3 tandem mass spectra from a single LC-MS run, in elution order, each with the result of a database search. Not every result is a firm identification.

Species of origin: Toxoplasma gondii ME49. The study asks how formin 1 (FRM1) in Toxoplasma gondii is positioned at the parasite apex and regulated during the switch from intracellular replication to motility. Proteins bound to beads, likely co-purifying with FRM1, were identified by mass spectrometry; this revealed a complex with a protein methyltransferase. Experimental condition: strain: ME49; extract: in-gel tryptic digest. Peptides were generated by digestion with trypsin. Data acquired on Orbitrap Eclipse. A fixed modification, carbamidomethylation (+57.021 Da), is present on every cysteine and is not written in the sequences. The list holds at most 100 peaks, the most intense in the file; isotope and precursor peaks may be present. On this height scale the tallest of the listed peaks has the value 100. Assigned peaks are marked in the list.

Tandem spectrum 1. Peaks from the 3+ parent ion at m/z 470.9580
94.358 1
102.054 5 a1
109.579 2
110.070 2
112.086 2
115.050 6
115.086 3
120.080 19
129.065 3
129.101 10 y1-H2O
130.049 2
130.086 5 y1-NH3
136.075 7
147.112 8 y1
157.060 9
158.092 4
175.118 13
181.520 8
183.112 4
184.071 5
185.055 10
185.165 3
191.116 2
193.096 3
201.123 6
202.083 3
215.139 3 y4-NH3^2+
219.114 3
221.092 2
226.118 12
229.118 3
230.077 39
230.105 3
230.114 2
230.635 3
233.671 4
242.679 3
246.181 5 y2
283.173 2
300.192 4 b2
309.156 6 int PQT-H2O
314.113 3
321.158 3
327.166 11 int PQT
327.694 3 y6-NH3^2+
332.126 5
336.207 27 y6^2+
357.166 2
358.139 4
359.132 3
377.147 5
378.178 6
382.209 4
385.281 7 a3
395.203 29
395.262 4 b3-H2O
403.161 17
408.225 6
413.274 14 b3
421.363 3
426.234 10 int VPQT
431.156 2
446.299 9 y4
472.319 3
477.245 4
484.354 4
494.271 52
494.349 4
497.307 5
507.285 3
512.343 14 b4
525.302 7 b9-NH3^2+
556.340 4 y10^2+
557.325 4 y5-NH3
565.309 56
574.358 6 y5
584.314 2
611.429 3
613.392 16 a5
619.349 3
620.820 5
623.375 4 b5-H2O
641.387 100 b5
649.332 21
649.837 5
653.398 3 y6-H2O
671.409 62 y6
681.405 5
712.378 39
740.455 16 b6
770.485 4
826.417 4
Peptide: EK(me3)IVEVPQTVVK (90%)
Modifications: trimethylation on K2 | Bond coverage: 9 of 11

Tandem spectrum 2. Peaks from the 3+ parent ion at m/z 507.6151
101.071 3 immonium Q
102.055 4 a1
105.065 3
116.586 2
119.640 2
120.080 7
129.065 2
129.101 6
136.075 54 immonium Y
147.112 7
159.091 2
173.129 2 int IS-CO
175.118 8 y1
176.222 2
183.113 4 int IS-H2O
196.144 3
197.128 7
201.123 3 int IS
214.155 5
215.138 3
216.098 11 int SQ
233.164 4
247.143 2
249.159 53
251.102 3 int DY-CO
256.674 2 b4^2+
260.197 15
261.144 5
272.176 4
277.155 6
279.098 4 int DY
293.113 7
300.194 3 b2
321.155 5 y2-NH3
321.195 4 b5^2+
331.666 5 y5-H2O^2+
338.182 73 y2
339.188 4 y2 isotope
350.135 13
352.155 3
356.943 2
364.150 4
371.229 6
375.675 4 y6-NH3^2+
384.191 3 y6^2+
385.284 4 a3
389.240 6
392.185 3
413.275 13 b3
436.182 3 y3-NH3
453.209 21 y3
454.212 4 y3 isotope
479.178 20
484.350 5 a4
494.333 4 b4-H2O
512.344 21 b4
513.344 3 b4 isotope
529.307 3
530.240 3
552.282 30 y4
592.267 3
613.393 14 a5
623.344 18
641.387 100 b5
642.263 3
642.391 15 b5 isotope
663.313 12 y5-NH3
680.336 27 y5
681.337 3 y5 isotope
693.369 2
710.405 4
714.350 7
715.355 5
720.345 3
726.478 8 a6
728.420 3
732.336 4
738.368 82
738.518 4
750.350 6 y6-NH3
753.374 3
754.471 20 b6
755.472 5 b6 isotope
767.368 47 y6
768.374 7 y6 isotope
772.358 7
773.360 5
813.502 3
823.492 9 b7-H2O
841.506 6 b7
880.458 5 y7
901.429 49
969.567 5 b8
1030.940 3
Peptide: EK(me3)IVEISQVDYR (90%)
Modifications: trimethylation on K2 | Bond coverage: 10 of 11

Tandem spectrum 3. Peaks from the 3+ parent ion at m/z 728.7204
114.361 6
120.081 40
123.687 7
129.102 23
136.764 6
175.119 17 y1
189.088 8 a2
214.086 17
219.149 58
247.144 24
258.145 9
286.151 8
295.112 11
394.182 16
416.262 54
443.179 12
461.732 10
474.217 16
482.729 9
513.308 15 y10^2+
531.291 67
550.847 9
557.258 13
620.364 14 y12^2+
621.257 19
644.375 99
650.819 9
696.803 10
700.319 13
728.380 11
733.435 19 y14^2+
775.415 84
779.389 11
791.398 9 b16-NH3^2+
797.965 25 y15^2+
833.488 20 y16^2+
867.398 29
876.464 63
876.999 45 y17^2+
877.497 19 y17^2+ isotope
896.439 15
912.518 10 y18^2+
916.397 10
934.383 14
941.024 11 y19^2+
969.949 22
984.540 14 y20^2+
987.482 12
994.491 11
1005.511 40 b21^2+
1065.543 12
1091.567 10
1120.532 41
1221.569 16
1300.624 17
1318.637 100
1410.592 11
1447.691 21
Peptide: DTSGASAELIVDTAPK(me3)APAATR (35%)